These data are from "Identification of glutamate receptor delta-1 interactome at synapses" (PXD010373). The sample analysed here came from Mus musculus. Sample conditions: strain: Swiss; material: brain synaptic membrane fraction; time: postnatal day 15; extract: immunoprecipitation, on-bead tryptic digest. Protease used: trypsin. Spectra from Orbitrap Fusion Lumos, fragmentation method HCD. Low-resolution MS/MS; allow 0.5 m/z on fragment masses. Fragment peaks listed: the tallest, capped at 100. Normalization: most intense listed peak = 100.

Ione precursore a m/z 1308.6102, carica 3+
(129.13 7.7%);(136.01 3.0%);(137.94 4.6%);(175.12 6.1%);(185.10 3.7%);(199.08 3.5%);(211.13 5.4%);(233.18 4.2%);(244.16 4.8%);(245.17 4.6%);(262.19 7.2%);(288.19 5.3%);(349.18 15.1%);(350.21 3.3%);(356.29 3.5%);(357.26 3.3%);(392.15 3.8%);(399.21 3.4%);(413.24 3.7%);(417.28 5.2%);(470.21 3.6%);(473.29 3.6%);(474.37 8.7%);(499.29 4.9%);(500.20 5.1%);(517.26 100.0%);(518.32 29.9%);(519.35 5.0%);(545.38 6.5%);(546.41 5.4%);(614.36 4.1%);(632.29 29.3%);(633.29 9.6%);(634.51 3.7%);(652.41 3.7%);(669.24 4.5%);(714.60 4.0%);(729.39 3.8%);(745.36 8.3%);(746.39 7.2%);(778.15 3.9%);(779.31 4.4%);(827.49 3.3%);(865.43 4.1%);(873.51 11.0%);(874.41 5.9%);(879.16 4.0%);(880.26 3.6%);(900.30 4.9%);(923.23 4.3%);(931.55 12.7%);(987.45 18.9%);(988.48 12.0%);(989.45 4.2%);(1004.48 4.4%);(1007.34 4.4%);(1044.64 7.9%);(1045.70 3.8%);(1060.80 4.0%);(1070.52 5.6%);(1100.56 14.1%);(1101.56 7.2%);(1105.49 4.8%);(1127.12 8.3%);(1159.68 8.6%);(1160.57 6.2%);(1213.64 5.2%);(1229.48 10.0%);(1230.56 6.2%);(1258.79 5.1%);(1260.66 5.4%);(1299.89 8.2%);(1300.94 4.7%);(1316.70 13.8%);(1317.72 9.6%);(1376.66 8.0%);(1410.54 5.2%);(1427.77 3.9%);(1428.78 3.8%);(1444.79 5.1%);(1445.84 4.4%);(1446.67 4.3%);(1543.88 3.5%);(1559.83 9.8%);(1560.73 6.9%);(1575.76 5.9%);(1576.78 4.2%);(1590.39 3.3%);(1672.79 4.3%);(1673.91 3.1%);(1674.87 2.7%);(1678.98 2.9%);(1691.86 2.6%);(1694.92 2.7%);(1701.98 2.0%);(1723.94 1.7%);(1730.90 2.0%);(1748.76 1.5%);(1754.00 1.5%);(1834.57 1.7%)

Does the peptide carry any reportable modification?
None.

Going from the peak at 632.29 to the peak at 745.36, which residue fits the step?
Difference 113.07, in line with leucine or isoleucine (L/I) (residue mass 113.08).

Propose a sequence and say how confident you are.
GFLRAPSSDLDTDAEGDDFELLDQSELNQLDPASSR - 0.99

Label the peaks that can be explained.
175.12: y1, 244.16: y2-H2O, 262.19: y2, 349.18: y3, 350.21: y3 M+1, 474.37: b4, 499.29: y5-H2O, 517.26: y5, 518.32: y5 M+1, 545.38: b5, 632.29: y6, 633.29: y6 M+1, 729.39: b7, 745.36: y7, 873.51: y8, 931.55: b9, 987.45: y9, 988.48: y9 M+1, 1044.64: b10, 1045.70: b10 M+1, 1100.56: y10, 1101.56: y10 M+1, 1159.68: b11, 1160.57: b11 M+1, 1229.48: y11, 1260.66: b12, 1316.70: y12, 1317.72: y12 M+1, 1444.79: y13, 1445.84: y13 M+1, 1559.83: y14, 1560.73: y14 M+1, 1575.76: b15, 1576.78: b15 M+1, 1590.39: b29^2+, 1672.79: y15, 1673.91: y15 M+1

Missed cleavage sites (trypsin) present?
1 left uncut: after R4.

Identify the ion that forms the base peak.
At m/z 517.26: y5, corresponding to the last 5 residues (PASSR), charge 1+.

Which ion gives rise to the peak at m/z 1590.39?
At m/z 1590.39: b29^2+, corresponding to the first 29 residues (GFLRAPSSDLDTDAEGDDFELLDQSELNQ), charge 2+.